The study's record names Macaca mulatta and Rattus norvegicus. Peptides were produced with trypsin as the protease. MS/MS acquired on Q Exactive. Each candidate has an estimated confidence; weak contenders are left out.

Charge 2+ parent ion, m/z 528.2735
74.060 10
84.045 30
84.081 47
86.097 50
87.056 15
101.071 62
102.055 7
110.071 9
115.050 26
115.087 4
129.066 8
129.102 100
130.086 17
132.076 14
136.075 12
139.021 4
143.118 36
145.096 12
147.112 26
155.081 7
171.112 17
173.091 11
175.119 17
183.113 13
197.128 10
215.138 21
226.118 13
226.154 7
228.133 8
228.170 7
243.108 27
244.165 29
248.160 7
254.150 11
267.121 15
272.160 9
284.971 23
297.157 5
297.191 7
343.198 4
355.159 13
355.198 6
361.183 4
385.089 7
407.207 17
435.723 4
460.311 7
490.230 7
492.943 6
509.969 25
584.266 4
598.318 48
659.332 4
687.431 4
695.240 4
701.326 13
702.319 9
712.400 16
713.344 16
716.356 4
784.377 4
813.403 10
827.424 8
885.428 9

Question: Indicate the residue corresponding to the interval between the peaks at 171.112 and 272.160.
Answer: They sit 101.048 apart, and that matches threonine (T) (residue mass 101.048).

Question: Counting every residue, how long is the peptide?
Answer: The peptide has 10 residues.

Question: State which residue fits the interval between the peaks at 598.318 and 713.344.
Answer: The observed gap, 115.026, agrees with the residue mass of aspartate (D), 115.027.

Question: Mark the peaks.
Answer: Imm-T = 74.060; Imm-E-H2O = 84.045; Imm-K-NH3 = 84.081; Imm-L/I = 86.097; Imm-Q = 101.071; Imm-E = 102.055; y1-H2O = 129.102; y1-NH3 = 130.086; a2 = 143.118; y1 = 147.112; b2 = 171.112; y2-H2O = 226.154; y2 = 244.165; b3-H2O = 254.150; b3 = 272.160; b4 = 343.198; internal PQE = 355.159; y3-H2O = 355.198; y5 = 598.318; y6 = 713.344; y7 = 784.377; y8 = 885.428

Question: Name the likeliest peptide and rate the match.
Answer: GLTADPQEPK (secure)

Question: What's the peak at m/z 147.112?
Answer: m/z 147.112: y1, the last residue (K), charge 1+.

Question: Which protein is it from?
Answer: Capping protein inhibiting regulator of actin dynamics (CRACD, A0A1D5R6L4, Macaca mulatta), residues 572 to 581; the same sequence is also encoded elsewhere (other genes: 1).

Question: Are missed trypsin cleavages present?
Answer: None.

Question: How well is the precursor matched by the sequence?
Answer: The m/z should be 528.2720 in theory, so the error is +2.8 ppm.